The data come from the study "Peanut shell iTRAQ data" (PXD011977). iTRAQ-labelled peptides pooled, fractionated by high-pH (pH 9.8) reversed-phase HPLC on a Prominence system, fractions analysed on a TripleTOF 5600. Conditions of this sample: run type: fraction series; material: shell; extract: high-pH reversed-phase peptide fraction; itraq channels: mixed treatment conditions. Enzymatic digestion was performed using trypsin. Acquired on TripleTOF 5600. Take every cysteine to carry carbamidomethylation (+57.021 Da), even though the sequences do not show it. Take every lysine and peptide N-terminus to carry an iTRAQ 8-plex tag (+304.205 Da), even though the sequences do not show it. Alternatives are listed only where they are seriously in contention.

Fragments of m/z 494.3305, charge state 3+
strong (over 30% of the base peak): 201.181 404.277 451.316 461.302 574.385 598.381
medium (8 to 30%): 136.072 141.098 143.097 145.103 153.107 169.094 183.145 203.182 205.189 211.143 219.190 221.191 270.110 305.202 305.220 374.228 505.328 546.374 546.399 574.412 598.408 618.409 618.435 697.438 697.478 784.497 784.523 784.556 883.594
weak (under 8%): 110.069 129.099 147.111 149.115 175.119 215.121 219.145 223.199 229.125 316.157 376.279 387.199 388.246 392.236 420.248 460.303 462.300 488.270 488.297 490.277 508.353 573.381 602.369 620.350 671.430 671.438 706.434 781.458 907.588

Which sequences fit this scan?
VGIPLVFK
Assignment confidence: 99%

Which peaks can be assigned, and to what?
internal-IP 211.143 | b_1 404.277 | y_1 451.316 | b_2 461.302 | a_3 546.399 | b_3 574.385 | y_2 598.381 | b_4 671.438 | b_5 784.523 | b_6 883.594 | y_5 907.588